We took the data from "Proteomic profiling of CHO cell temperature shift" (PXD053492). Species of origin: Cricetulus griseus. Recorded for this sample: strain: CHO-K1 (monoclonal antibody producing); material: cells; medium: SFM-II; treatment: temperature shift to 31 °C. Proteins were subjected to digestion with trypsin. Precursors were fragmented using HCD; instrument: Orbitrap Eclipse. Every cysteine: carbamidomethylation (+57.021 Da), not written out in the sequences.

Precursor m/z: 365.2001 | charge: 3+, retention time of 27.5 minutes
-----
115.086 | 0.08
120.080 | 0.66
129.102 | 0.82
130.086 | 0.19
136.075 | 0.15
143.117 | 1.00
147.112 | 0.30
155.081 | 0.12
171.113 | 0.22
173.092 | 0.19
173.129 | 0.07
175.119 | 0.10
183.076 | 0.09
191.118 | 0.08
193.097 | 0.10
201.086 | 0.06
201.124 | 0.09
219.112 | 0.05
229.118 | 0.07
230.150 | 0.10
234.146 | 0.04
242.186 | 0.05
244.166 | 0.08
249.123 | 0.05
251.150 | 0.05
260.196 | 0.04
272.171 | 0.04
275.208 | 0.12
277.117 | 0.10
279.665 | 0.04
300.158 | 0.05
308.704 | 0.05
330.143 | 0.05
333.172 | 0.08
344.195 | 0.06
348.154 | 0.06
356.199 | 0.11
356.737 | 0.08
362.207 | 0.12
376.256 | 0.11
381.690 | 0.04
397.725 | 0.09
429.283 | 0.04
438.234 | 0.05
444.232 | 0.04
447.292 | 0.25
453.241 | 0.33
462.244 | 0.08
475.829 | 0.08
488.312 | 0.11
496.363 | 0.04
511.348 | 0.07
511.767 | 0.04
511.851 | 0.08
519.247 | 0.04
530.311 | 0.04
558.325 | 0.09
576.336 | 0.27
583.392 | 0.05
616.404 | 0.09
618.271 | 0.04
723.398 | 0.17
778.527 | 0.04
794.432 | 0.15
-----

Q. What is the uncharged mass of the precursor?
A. 1092.578 Da, found by subtracting 1.00728 from the m/z and multiplying the difference by 3.

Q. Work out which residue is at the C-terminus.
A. K = lysine.

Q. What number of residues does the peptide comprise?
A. 10 amino acid residues.

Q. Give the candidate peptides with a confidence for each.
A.
  AVEAFEATKK (prob. 99%)

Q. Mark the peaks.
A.
- 120.080: imm F
- 129.102: y(1)-H2O+
- 130.086: y(1)-NH3+
- 143.117: a(2)+
- 147.112: y(1)+
- 155.081: int. AT-H2O
- 171.113: b(2)+
- 173.092: int. AT
- 183.076: int. EA-H2O
- 191.118: int. AF-CO
- 201.086: int. EA
- 201.124: int. VE-CO
- 219.112: int. AF
- 229.118: int. VE
- 230.150: int. TK
- 249.123: int. FE-CO
- 275.208: y(2)+
- 277.117: int. FE
- 279.665: y(5)-H2O++
- 300.158: b(3)+
- 330.143: int. EAF-H2O
- 348.154: int. EAF
- 362.207: y(6)++
- 376.256: y(3)+
- 397.725: y(7)++
- 429.283: y(4)-H2O+
- 447.292: y(4)+
- 453.241: y(8)-H2O++
- 462.244: y(8)++
- 558.325: y(5)-H2O+
- 576.336: y(5)+
- 723.398: y(6)+
- 794.432: y(7)+

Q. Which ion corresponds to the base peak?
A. The ion a(2)+ accounts for m/z 143.117: the first 2 residues (AV), charge 1+, minus CO.

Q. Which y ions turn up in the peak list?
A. y1, y2, y3, y4, y5, y6, y7 and y8.

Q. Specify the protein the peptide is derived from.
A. Sorbitol dehydrogenase (Sord, G3H0S4), residues 331 to 340.

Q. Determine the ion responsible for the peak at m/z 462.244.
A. The peak at m/z 462.244 comes from y(8)++, that is, the last 8 residues (EAFEATKK), charge 2+.